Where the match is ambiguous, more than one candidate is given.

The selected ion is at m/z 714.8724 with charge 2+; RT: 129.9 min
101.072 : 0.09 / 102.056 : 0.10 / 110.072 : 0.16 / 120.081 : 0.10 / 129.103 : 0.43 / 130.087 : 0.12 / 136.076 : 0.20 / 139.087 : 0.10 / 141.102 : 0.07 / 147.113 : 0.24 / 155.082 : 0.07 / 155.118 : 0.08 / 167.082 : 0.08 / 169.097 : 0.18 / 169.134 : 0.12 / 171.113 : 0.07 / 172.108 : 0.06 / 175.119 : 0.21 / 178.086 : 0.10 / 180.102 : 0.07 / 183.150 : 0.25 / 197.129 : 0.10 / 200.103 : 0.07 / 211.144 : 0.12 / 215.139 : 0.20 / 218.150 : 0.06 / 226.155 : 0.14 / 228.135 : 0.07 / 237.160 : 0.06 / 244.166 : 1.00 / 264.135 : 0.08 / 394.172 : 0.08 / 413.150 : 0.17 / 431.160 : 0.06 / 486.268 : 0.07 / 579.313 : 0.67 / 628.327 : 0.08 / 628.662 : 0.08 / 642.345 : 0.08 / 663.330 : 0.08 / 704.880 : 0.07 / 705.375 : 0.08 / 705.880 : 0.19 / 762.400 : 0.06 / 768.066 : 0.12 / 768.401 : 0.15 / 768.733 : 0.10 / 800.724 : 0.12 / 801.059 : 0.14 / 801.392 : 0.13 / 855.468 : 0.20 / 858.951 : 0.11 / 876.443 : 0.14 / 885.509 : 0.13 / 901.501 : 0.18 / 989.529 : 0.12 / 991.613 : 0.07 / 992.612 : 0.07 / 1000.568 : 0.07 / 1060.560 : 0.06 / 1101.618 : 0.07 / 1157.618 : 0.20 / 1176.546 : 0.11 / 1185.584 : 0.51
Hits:
1. C(+125.05)TTLGIVEKDPK: 0.90
Modified residues: N-ethylmaleimide on C1 | Chemical formula: C62H105N15O21S | Share of listed intensity explained: 31% | Backbone bonds with an ion: 4 of 11 | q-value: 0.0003 | Species: Drosophila melanogaster | Precursor neutral mass: 1427.730 Da
Ion assignments: 147.113 [y1+] | 244.166 [y2+] | 885.509 [y8+] | 431.160 [b3+] | 1185.584 [b10+] | 129.103 [y1-H2O+] | 130.087 [y1-NH3+] | 226.155 [y2-H2O+] | 413.150 [b3-H2O+] | 102.056 [imm E]

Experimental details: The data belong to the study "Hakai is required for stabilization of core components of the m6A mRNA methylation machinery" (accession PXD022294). The sample was taken from Drosophila melanogaster. Sample conditions: strain: S2R+; material: cells; genotype: control knockdown (lacZ dsRNA). The digest was prepared with trypsin. The measurements used Q Exactive Plus as the mass spectrometer and HCD for fragmentation.